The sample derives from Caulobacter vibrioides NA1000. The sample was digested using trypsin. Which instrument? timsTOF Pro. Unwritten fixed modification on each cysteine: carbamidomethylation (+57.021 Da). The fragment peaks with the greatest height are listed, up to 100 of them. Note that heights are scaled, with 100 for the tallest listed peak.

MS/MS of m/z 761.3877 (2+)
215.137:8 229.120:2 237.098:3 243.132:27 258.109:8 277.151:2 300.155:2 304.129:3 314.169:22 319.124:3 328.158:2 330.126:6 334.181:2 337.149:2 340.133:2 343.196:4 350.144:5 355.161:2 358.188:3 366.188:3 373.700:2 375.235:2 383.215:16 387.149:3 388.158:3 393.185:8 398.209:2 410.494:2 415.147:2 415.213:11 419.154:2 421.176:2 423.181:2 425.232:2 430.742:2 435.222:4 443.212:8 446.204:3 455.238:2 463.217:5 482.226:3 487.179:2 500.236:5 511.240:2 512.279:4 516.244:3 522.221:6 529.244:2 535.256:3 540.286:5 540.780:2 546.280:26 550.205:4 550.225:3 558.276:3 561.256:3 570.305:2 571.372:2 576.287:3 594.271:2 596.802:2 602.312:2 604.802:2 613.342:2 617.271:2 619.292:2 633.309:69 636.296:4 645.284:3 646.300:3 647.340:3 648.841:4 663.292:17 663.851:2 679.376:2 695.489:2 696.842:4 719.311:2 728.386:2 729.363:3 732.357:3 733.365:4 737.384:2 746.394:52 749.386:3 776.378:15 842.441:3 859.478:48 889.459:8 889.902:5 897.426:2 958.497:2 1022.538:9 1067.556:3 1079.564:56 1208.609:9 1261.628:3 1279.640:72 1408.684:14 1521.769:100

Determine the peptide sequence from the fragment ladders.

With m/z 761.3877 and charge 2+, the precursor has a neutral mass of 1520.761 Da.

y ladder, read from the C-terminal end, beginning with water plus a proton (19.018):
y ion 383.215: +364.197 = a gap of unknown composition
y ion 546.280: +163.065 = Y
y ion 633.309: +87.029 = S
y ion 746.394: +113.085 = L/I
y ion 859.478: +113.084 = L/I
y ion 1022.538: +163.060 = Y
y ion 1079.564: +57.026 = G
y ion 1208.609: +129.045 = E
y ion 1279.640: +71.031 = A
y ion 1408.684: +129.044 = E
From: last y ion; to: whole peptide (MH+); difference: 113.08 = L/I

We read the b series from the N-terminus, starting from a proton (1.007):
b2 243.132: +242.125 = tentatively E + L/I, or K + N, order unknown
b3 314.169: +71.037 = A
b4 443.212: +129.043 = E
b5 500.236: +57.024 = G
b6 663.292: +163.056 = Y
b7 776.378: +113.086 = L/I
b8 889.459: +113.081 = L/I

Putting the steps together: LEAEGYLLSY<364.197>. This is not a full sequence. Each L may be isoleucine.

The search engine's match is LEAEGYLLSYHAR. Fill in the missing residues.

- HAR: calculated 364.197, observed 364.197
Its calculated mass is 1520.762 Da, and the precursor gives 1520.761.

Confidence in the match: 99%
Fragment matches:
- prec, 1521.769
- y11, 1279.640
- y5, 633.309
- y9, 1079.564
- y6, 746.394
- y7, 859.478
- b2, 243.132
- y4, 546.280
- b3, 314.169
- b6, 663.292
- y3, 383.215
- b7, 776.378
- y12, 1408.684
- y10, 1208.609
- y8, 1022.538
- b4, 443.212
- a2, 215.137
- b8, 889.459
- int AEG, 258.109
- int EGYL, 463.217
- b5, 500.236
- y9 2+, 540.286
- y7-NH3, 842.441
- int SYH, 388.158
- b6-H2O, 645.284
- int EAEG, 387.149
- y11-H2O, 1261.628
- y6-NH3, 729.363
- y3-NH3, 366.188
- b5-H2O, 482.226
- y10 2+, 604.802
- y6 2+, 373.700
- b9-H2O, 958.497
- y4-NH3, 529.244
- y6-H2O, 728.386